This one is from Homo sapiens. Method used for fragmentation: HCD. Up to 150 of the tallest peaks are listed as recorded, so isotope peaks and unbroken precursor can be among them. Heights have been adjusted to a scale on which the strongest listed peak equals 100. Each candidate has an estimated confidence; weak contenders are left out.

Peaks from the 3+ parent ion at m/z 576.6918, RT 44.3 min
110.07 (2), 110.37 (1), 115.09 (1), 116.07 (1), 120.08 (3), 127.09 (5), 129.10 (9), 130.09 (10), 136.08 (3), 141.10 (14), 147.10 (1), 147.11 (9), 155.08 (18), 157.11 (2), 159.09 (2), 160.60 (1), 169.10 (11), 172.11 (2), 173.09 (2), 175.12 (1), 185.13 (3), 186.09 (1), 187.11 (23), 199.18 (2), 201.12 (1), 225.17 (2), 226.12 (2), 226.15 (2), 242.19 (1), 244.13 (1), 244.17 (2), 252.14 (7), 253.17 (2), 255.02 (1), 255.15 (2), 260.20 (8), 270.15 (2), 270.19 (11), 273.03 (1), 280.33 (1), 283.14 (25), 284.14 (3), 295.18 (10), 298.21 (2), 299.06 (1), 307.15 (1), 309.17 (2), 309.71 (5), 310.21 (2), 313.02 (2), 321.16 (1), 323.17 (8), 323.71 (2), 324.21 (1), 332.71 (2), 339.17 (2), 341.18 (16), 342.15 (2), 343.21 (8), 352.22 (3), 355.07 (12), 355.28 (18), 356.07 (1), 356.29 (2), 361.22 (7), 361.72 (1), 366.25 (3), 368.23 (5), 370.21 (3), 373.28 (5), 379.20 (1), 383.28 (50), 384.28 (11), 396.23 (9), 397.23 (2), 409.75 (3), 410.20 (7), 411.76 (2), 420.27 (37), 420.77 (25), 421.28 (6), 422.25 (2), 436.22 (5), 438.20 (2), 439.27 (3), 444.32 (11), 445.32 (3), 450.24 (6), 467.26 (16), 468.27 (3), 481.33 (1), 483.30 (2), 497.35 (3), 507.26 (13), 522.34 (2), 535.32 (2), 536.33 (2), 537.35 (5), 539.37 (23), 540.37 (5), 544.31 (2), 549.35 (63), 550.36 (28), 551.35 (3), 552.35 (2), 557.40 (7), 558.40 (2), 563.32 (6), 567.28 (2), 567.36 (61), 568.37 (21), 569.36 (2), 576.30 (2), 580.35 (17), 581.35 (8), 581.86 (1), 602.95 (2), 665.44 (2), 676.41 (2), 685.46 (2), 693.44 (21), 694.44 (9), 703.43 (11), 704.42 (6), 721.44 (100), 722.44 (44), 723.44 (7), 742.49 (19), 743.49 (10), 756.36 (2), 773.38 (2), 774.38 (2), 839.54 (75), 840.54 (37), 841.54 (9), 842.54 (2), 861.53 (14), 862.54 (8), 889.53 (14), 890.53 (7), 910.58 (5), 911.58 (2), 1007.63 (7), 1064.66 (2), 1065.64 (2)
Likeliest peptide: RLLPSPGPAPGQIALLK [very strong, 99%]
Monoisotopic mass: 1727.0458 Da | Mass error: +4.5 ppm | Bonds covered: 14 of 16 | Protein: Dead end protein homolog 1 (DND1, Q8IYX4) | Residues: 169-185 | Protein's organism: Homo sapiens | Residues the ladder does not order: R1-L2, P4-S5
Fragment ions: y1 (147.11) | y2 (260.20) | y3 (373.28) | y4 (444.32) | y5 (557.40) | y6 (685.46) | y7 (742.49) | y8 (839.54) | y8^2 (420.27) | y9 (910.58) | y10 (1007.63) | y11 (1064.66) | b2 (270.19) | b3 (383.28) | b5 (567.36) | b6^2 (332.71) | b7 (721.44) | b7^2 (361.22) | b8^2 (409.75) | b9 (889.53) | y1-18 (129.10) | y1-17 (130.09) | y8-17^2 (411.76) | b2-17 (253.17) | b2-17^2 (127.09) | b3-17 (366.25) | b5-18 (549.35) | b6-18^2 (323.71) | b7-18 (703.43) | b7-18^2 (352.22) | a3 (355.28) | a5 (539.37) | a7 (693.44) | a9 (861.53) | internal PA-28 (141.10) | internal PG (155.08) | internal PA (169.10) | internal IA (185.13) | internal GQ (186.09) | internal GPA (226.12) | internal PGP (252.14) | internal PGQ (283.14) | internal IAL (298.21) | internal PGPA (323.17) | internal PSPG (339.17) | internal GQIA (370.21) | internal PGQI (396.23) | internal PSPGP (436.22) | internal PGQIA (467.26) | internal PSPGPA (507.26) | internal PGQIAL (580.35) | internal PGQ M+1 (284.14) | b6-18^2 M+1 (324.21) | a3 M+1 (356.29) | b7^2 M+1 (361.72) | b3 M+1 (384.28) | internal PGQI M+1 (397.23) | y8^2 M+1 (420.77) | y8^2 M+2 (421.28) | y4 M+1 (445.32) | internal PGQIA M+1 (468.27) | a5 M+1 (540.37) | b5-18 M+1 (550.36) | b5-18 M+2 (551.35) | y5 M+1 (558.40) | b5 M+1 (568.37) | internal PGQIAL M+1 (581.35) | a7 M+1 (694.44) | b7 M+1 (722.44) | b7 M+2 (723.44) | y7 M+1 (743.49) | y8 M+1 (840.54) | y8 M+2 (841.54) | y8 M+3 (842.54) | a9 M+1 (862.54) | b9 M+1 (890.53) | y9 M+1 (911.58)